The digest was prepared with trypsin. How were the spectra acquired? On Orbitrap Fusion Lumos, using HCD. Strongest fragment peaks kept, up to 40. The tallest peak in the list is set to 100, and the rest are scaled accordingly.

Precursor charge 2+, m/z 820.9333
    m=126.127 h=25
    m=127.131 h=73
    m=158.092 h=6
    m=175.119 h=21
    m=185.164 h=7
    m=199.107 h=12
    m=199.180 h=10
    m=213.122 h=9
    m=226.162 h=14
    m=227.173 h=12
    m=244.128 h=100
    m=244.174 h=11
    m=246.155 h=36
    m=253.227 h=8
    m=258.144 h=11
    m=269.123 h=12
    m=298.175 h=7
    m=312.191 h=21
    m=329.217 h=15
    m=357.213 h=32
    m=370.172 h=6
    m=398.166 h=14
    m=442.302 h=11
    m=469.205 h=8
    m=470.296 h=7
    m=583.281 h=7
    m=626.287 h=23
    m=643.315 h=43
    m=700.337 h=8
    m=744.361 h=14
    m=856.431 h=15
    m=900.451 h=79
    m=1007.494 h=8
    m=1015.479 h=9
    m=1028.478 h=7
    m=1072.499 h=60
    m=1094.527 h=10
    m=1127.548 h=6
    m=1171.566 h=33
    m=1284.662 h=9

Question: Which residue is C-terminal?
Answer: Arginine (R).

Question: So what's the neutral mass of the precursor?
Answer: Using (m/z − 1.00728) × 2, the mass is 1639.852 Da.

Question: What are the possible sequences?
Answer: SGVLLVGDGVTPGNEAR (confidence 99%)

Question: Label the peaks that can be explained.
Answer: 158.092 y1-NH3, 175.119 y1, 199.107 int(TP), 199.180 int(LL-CO), 227.173 int(LL), 244.128 b3, 246.155 y2, 258.144 int(GVT), 269.123 int(PGN), 298.175 int(VTP), 329.217 a4, 357.213 b4, 370.172 int(TPGN), 398.166 int(PGNE), 442.302 a5, 469.205 int(PGNEA), 470.296 b5, 626.287 y6-NH3, 643.315 y6, 744.361 y7, 900.451 y9, 1015.479 y10, 1072.499 y11, 1171.566 y12, 1284.662 y13

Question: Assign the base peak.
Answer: At m/z 244.128: b3, corresponding to the first 3 residues (SGV), charge 1+.

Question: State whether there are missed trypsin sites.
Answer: Count: 0.